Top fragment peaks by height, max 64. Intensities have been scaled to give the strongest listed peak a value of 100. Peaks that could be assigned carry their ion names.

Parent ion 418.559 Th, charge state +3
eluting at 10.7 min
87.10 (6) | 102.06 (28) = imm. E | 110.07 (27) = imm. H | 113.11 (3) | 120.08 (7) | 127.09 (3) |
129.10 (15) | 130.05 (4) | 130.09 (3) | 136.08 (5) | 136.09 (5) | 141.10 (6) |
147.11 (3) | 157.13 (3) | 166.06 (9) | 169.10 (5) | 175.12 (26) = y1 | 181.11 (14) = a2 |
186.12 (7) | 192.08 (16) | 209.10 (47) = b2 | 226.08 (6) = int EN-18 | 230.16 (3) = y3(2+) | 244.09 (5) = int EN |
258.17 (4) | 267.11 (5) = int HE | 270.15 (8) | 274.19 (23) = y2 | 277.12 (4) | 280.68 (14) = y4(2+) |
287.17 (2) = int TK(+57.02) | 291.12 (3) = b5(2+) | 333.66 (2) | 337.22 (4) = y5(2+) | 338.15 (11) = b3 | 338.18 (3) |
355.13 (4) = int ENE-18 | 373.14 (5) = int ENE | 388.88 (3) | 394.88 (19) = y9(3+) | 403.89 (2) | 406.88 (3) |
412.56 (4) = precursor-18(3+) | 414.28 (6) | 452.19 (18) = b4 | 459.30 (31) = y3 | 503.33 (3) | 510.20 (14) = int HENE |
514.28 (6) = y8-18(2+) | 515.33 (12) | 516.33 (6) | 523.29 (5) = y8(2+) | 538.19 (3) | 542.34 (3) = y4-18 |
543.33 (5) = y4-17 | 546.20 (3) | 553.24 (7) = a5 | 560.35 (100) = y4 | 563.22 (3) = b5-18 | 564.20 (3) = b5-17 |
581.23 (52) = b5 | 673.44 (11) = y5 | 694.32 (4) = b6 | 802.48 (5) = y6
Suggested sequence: AHENEITK(+57.02)VR [90%]
Mods: carbamidomethylation on K8; Calculated mass: 1252.6524 Da; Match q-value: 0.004; Protein: Decorin (DCN, P07585); Observed mass: 1252.655 Da

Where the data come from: Taxon: Homo sapiens. Recorded for this sample: material: pulmonary fibroblasts; fraction: gel band 7; extract: silver-stained gel band, in-gel tryptic digest. Digestion was done with trypsin. Fragmentation: HCD; instrument: Orbitrap Eclipse.